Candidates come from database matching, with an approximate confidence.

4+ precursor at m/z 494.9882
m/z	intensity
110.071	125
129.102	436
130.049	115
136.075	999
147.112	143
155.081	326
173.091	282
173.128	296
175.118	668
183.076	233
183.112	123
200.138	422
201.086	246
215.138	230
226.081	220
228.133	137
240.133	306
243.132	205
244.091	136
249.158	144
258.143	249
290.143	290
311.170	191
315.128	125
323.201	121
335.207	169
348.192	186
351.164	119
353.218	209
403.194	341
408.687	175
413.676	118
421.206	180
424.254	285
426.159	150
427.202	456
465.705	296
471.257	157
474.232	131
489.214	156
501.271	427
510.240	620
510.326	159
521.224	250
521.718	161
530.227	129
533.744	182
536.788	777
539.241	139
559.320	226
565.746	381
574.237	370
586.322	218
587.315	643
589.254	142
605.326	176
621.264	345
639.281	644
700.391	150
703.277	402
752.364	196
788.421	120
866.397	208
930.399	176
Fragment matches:
175.118	y(1) +R
290.143	y(2) +D
427.202	y(3) +H
574.237	y(4) +M[+15.9949]
703.277	y(5) +E
408.687	y(6)++ +L
930.399	y(7) +N
465.705	y(7)++
530.227	y(8)++ +E
565.746	y(9)++ +A
258.143	b(2) +EK
605.326	b(5) +IAY
510.240	y(4)-CH4SO
639.281	y(5)-CH4SO
752.364	y(6)-CH4SO
521.224	y(8)-H2O++
521.718	y(8)-NH3++
533.744	y(9)-CH4SO++
621.264	y(10)-H2O++
240.133	b(2)-H2O
353.218	b(3)-H2O
424.254	b(4)-H2O
587.315	b(5)-H2O
700.391	b(6)-H2O
173.091	EA-CO internal
183.076	EA-H2O internal
200.138	NL-CO internal
201.086	EA internal
215.138	LE-CO internal
226.081	EN-H2O internal
228.133	NL internal
243.132	LE internal
244.091	EN internal
315.128	AEN internal
348.192	IAY internal
110.071	immonium H
136.075	immonium Y
Peptide candidates:
* EKIAYLEAENLEM[+15.9949]HDR (high, 99%)
Formula: C84H133N23O30S
Monoisotopic mass: 1975.9309 Da
Bonds covered: 11 of 15
Protein: Tuftelin (TUFT1, Q9NNX1)
Species: Homo sapiens
Order not fixed by the main ion series: E1-K2, I3-Y5, L6-E7

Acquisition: The sample was sourced from Homo sapiens. The sample was digested using trypsin. Frag. method: HCD.